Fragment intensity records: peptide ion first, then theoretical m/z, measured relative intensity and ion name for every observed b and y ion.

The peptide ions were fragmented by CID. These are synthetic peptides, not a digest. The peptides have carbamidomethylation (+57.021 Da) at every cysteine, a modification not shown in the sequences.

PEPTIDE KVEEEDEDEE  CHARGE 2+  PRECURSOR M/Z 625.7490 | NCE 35
[228.171, 3] [b2]
[277.103, 7] [y2]
[308.153, 3] [b5++]
[357.213, 18] [b3]
[392.130, 9] [y3]
[430.188, 1] [b7++]
[486.256, 16] [b4]
[487.701, 13] [b8++]
[521.173, 13] [y4]
[552.222, 75] [b9++]
[615.298, 25] [b5]
[636.200, 10] [y5]
[730.325, 14] [b6]
[765.242, 13] [y6]
[859.368, 39] [b7]
[894.285, 19] [y7]
[974.395, 41] [b8]
[1023.327, 7] [y8]
[1103.438, 100] [b9]
[1122.396, 1] [y9]

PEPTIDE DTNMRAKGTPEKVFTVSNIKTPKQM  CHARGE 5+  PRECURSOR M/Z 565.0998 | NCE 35
[217.082, 4] [b2]
[252.136, 1] [y4++]
[273.138, 1] [b7+++]
[278.117, 6] [y2]
[282.502, 1] [y7+++]
[292.145, 1] [b8+++]
[302.660, 2] [y5++]
[309.637, 2] [b5++]
[320.516, 1] [y8+++]
[331.125, 3] [b3]
[345.155, 1] [b6++]
[349.527, 1] [y9+++]
[358.178, 1] [b10+++]
[366.707, 3] [y6++]
[382.550, 1] [y10+++]
[401.193, 2] [b11+++]
[406.212, 6] [y3]
[409.203, 3] [b7++]
[416.232, 2] [y11+++]
[423.249, 3] [y7++]
[437.714, 5] [b8++]
[462.165, 7] [b4]
[465.255, 14] [y12+++]
[476.914, 42] [b13+++]
[480.271, 6] [y8++]
[488.237, 14] [b9++]
[498.278, 10] [y13+++]
[503.265, 23] [y4]
[523.787, 13] [y9++]
[525.936, 15] [b14+++]
[536.764, 10] [b10++]
[540.976, 14] [y14+++]
[573.321, 9] [y10++]
[592.642, 10] [b16+++]
[601.285, 29] [b11++]
[604.312, 27] [y5]
[616.341, 18] [y16+++]
[618.266, 6] [b5]
[623.845, 44] [y11++]
[650.024, 5] [y17+++]
[659.667, 32] [b18+++]
[665.333, 76] [b12++]
[669.031, 42] [y18+++]
[689.304, 10] [b6]
[697.362, 100] [b19+++]
[697.379, 100] [y12++]
[714.867, 10] [b13++]
[732.407, 16] [y6]
[735.408, 5] [y20+++]
[740.060, 10] [b20+++]
[746.913, 13] [y13++]
[773.742, 6] [b21+++]
[787.442, 2] [y21+++]
[788.401, 9] [b14++]
[810.961, 2] [y14++]
[817.398, 5] [b7]
[838.925, 2] [b15++]
[845.491, 2] [y7]
[848.792, 5] [b23+++]
[869.137, 2] [y23+++]
[874.420, 2] [b8]
[875.482, 1] [y15++]
[888.459, 6] [b16++]
[891.478, 4] [b24+++]
[924.008, 3] [y16++]
[931.975, 3] [b17++]
[959.534, 3] [y8]
[974.532, 1] [y17++]
[975.468, 3] [b9]
[988.997, 14] [b18++]
[1045.539, 6] [b19++]
[1046.566, 6] [y9]
[1072.520, 1] [b10]
[1102.609, 1] [y20++]
[1145.635, 1] [y10]
[1160.110, 1] [b21++]
[1201.563, 1] [b11]
[1246.682, 1] [y11]
[1428.726, 1] [b13]

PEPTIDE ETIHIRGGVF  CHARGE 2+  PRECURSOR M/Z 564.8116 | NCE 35
[166.086, 9] [y1]
[231.098, 3] [b2]
[265.155, 3] [y2]
[268.153, 2] [y5++]
[297.666, 1] [b5++]
[322.176, 2] [y3]
[344.182, 2] [b3]
[379.198, 3] [y4]
[393.224, 15] [y7++]
[449.767, 14] [y8++]
[482.272, 100] [b9++]
[500.290, 9] [y9++]
[535.299, 19] [y5]
[594.325, 4] [b5]
[648.383, 13] [y6]
[750.426, 4] [b6]
[785.442, 11] [y7]
[807.447, 2] [b7]
[864.469, 2] [b8]
[898.526, 2] [y8]
[963.537, 12] [b9]
[999.573, 2] [y9]

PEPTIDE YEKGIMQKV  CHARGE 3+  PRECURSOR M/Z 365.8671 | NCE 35
[118.086, 18] [y1]
[187.624, 5] [y3++]
[211.108, 2] [b3++]
[246.181, 22] [y2]
[253.144, 72] [y4++]
[293.113, 42] [b2]
[296.160, 18] [b5++]
[309.686, 14] [y5++]
[338.197, 42] [y6++]
[361.681, 1] [b6++]
[374.240, 31] [y3]
[402.244, 78] [y7++]
[421.208, 3] [b3]
[425.710, 4] [b7++]
[466.765, 100] [y8++]
[478.230, 6] [b4]
[489.758, 39] [b8++]
[505.280, 99] [y4]
[591.314, 31] [b5]
[618.364, 6] [y5]
[675.386, 6] [y6]
[722.354, 3] [b6]
[850.413, 4] [b7]

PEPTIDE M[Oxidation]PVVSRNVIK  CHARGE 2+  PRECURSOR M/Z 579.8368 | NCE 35
[245.095, 10] [b2]
[260.197, 15] [y2]
[315.208, 1] [y5++]
[343.686, 1] [b6++]
[344.164, 21] [b3]
[359.265, 3] [y3]
[400.708, 19] [b7++]
[408.259, 3] [y7++]
[443.232, 14] [b4]
[450.242, 100] [b8++]
[457.793, 29] [y8++]
[473.308, 6] [y4]
[506.319, 20] [y9++]
[506.784, 47] [b9++]
[530.264, 6] [b5]
[629.409, 7] [y5]
[686.365, 5] [b6]
[716.441, 43] [y6]
[800.408, 8] [b7]
[815.510, 47] [y7]
[899.477, 61] [b8]
[914.578, 17] [y8]
[1011.631, 11] [y9]
[1012.561, 81] [b9]

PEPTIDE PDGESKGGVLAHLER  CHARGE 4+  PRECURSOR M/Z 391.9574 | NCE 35
[175.119, 3] [y1]
[209.119, 1] [y5+++]
[209.126, 1] [y3++]
[213.087, 8] [b2]
[246.813, 1] [y6+++]
[270.108, 3] [b3]
[277.656, 18] [y4++]
[279.836, 2] [y7+++]
[298.843, 5] [y8+++]
[304.162, 7] [y2]
[307.643, 2] [b6++]
[313.174, 6] [y5++]
[317.851, 2] [y9+++]
[336.153, 1] [b7++]
[360.549, 5] [y10+++]
[364.664, 1] [b8++]
[369.716, 15] [y6++]
[383.528, 25] [b12+++]
[399.151, 13] [b4]
[414.198, 1] [b9++]
[417.246, 22] [y3]
[419.251, 4] [y7++]
[421.223, 1] [b13+++]
[432.574, 1] [y12+++]
[447.761, 6] [y8++]
[451.581, 54] [y13+++]
[464.237, 2] [b14+++]
[470.740, 3] [b10++]
[476.272, 89] [y9++]
[486.183, 3] [b5]
[489.923, 100] [y14+++]
[506.259, 4] [b11++]
[540.320, 2] [y10++]
[554.305, 10] [y4]
[574.788, 2] [b12++]
[583.836, 4] [y11++]
[614.278, 4] [b6]
[625.342, 8] [y5]
[631.330, 1] [b13++]
[648.357, 1] [y12++]
[671.299, 1] [b7]
[676.868, 1] [y13++]
[695.852, 1] [b14++]
[728.321, 1] [b8]
[738.426, 2] [y6]
[827.389, 1] [b9]
[894.516, 1] [y8]
[940.473, 1] [b10]
[951.537, 1] [y9]
[1011.511, 1] [b11]

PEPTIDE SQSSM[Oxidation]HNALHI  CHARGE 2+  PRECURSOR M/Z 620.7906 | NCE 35
[216.098, 6] [b2]
[269.161, 15] [y2]
[284.166, 2] [y5++]
[303.130, 5] [b3]
[382.245, 9] [y3]
[390.162, 7] [b4]
[426.213, 20] [y7++]
[430.172, 1] [b8++]
[453.282, 10] [y4]
[513.245, 22] [y9++]
[537.197, 9] [b5]
[555.243, 100] [b10++]
[567.325, 26] [y5]
[577.275, 12] [y10++]
[674.256, 3] [b6]
[704.384, 10] [y6]
[788.299, 5] [b7]
[851.419, 5] [y7]
[859.336, 4] [b8]
[938.451, 7] [y8]
[972.420, 28] [b9]
[1025.483, 11] [y9]
[1109.479, 2] [b10]

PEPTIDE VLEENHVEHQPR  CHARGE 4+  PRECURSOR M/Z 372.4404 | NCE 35
[136.589, 1] [y2++]
[175.119, 1] [y1]
[200.619, 1] [y3++]
[213.160, 12] [b2]
[222.782, 1] [y5+++]
[255.805, 1] [y6+++]
[269.148, 1] [y4++]
[272.172, 5] [y2]
[301.491, 1] [y7+++]
[333.670, 1] [y5++]
[339.506, 4] [y8+++]
[342.202, 1] [b3]
[361.677, 1] [b6++]
[363.177, 3] [b9+++]
[382.520, 1] [y9+++]
[383.204, 2] [y6++]
[400.230, 2] [y3]
[405.863, 2] [b10+++]
[411.211, 1] [b7++]
[425.534, 100] [y10+++]
[438.214, 1] [b11+++]
[451.733, 2] [y7++]
[463.229, 83] [y11+++]
[475.733, 1] [b8++]
[508.755, 2] [y8++]
[537.289, 1] [y4]
[544.262, 3] [b9++]
[573.276, 6] [y9++]
[585.288, 1] [b5]
[608.291, 1] [b10++]
[637.797, 2] [y10++]
[666.332, 1] [y5]
[722.347, 1] [b6]
[765.400, 1] [y6]
[821.415, 1] [b7]
[950.458, 1] [b8]

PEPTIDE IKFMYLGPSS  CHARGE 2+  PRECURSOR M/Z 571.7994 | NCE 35
[193.082, 1] [y2]
[242.186, 23] [b2]
[290.135, 12] [y3]
[342.183, 1] [b5++]
[347.156, 56] [y4]
[389.255, 4] [b3]
[427.236, 1] [b7++]
[460.240, 50] [y5]
[475.762, 1] [b8++]
[515.257, 1] [y9++]
[519.278, 18] [b9++]
[520.295, 47] [b4]
[623.304, 70] [y6]
[683.359, 51] [b5]
[754.344, 6] [y7]
[796.443, 100] [b6]
[853.464, 15] [b7]
[901.412, 62] [y8]
[950.517, 1] [b8]
[1029.507, 3] [y9]
[1037.549, 3] [b9]

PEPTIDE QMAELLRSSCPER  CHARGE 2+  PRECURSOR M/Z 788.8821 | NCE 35
[260.106, 2] [b2]
[304.162, 3] [y2]
[331.143, 9] [b3]
[368.158, 1] [y6++]
[401.214, 21] [y3]
[446.209, 7] [y7++]
[460.186, 8] [b4]
[465.247, 4] [b8++]
[502.751, 15] [y8++]
[559.293, 100] [y9++]
[561.245, 27] [y4]
[573.270, 10] [b5]
[637.305, 3] [b11++]
[648.277, 23] [y5]
[659.333, 26] [y11++]
[686.354, 7] [b6]
[701.826, 12] [b12++]
[735.309, 76] [y6]
[842.455, 13] [b7]
[891.410, 4] [y7]
[929.487, 5] [b8]
[1004.494, 4] [y8]
[1016.519, 9] [b9]
[1117.578, 7] [y9]
[1176.550, 28] [b10]
[1246.621, 1] [y10]
[1273.603, 2] [b11]
[1317.658, 1] [y11]
[1402.645, 65] [b12]
[1448.698, 1] [y12]

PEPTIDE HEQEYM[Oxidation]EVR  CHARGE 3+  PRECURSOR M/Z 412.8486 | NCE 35
[134.058, 1] [b2++]
[175.119, 9] [y1]
[202.119, 2] [y3++]
[262.609, 4] [b4++]
[267.109, 6] [b2]
[274.187, 7] [y2]
[275.636, 18] [y4++]
[344.140, 17] [b5++]
[357.168, 68] [y5++]
[395.167, 100] [b3]
[403.230, 86] [y3]
[421.689, 2] [y6++]
[485.719, 5] [y7++]
[524.210, 45] [b4]
[550.240, 54] [y8++]
[550.265, 54] [y4]
[687.273, 12] [b5]
[713.329, 3] [y5]
[834.309, 1] [b6]
[842.371, 1] [y6]
[963.351, 1] [b7]